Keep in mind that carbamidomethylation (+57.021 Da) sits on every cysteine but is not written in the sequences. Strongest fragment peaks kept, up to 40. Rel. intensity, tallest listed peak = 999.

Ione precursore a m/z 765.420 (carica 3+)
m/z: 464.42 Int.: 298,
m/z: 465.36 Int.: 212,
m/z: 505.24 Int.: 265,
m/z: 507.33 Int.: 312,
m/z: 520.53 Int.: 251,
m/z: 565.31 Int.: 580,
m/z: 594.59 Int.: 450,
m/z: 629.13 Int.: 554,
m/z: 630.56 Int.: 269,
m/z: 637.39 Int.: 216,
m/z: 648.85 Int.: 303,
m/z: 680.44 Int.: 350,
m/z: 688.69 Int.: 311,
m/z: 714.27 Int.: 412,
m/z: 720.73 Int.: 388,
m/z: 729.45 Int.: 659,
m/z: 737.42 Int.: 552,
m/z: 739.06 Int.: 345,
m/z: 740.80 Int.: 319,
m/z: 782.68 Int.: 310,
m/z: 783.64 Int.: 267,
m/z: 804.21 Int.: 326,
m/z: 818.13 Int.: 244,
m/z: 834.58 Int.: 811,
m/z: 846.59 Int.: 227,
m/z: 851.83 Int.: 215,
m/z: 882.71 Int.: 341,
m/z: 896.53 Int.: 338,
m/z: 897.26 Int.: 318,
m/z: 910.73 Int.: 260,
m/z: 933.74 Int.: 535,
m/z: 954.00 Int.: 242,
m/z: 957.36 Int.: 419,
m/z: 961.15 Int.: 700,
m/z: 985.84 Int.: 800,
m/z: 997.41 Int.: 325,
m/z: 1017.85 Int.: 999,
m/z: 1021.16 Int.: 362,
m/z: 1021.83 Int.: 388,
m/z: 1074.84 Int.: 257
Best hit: [Delta:H(2)C(2)]-NLAGPVEIIGNIM[Oxidation]EISNLLNK (prob. 35%)
Neutral mass: 2293.238 Da
Peaks accounted for: 804.21 (b15^2), 957.36 (y17^2), 961.15 (b18^2), 985.84 (y18^2), 1017.85 (b19^2), 1021.16 (y19^2), 1074.84 (b20^2)

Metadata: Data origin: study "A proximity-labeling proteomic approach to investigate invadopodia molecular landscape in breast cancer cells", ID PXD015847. organism=Homo sapiens. Recorded for this sample: strain: MDA-MB-231; material: cells; extract: avidin pulldown of biotinylated proteins. Enzymatic digestion was performed using trypsin. These spectra were measured on LTQ Orbitrap Velos. Fragment masses are of low resolution, good to about 0.5 m/z.